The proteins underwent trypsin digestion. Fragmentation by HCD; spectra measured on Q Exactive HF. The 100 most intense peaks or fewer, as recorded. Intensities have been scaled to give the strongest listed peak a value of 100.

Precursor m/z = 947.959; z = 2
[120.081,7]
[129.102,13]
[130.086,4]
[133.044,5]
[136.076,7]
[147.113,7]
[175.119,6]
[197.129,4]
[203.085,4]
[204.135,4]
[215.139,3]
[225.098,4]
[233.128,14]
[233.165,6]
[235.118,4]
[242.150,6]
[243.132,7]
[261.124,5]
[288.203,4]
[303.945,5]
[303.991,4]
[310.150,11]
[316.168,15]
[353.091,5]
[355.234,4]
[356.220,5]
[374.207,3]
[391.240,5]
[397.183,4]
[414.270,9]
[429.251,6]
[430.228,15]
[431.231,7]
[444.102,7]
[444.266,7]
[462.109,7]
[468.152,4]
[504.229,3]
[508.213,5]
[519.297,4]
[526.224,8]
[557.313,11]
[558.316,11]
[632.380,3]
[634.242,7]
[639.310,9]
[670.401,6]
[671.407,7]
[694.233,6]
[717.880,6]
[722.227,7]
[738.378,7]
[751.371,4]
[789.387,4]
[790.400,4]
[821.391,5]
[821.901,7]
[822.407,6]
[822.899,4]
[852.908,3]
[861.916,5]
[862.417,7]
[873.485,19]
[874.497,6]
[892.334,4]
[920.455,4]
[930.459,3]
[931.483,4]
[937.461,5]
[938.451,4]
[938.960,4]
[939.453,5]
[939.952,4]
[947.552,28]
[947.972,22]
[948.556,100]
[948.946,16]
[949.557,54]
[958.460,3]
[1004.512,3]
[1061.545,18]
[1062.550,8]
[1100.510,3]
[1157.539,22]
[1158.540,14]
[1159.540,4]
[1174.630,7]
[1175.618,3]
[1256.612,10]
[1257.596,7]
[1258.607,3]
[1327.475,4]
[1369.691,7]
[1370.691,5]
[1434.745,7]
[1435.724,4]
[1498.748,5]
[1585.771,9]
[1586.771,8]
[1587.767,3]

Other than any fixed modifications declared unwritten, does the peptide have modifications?
Modifications to report: none.

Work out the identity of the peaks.
1157.539	y10+
1158.540	y10+ 13C
310.150	b3+
1256.612	y11+
639.310	b6+
1585.771	y14+
526.224	b5+
1586.771	y14+ 13C
120.081	Imm-F
1369.691	y12+
136.076	Imm-Y
738.378	b7+
862.417	y15++ 13C
175.119	y1+
1370.691	y12+ 13C
937.461	y8+
1498.748	y13+
861.916	y15++
508.213	b5-H2O+
397.183	b4+
751.371	y7+
1159.540	y10+ 13C2
1100.510	y9+
1587.767	y14+ 13C2
958.460	b9+
852.908	y15-H2O++

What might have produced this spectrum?
TAHSELVGYWSVEFGGR - 99%

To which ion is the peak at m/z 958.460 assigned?
The peak at m/z 958.460 belongs to b9+, i.e. the first 9 residues (TAHSELVGY), charge 1+.

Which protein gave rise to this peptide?
Protein NipSnap homolog 3A (NIPSNAP3A, Q9UFN0), residues 64 to 80.

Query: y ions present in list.
y1, y7, y8, y9, y10, y11, y12, y13, y14 and y15.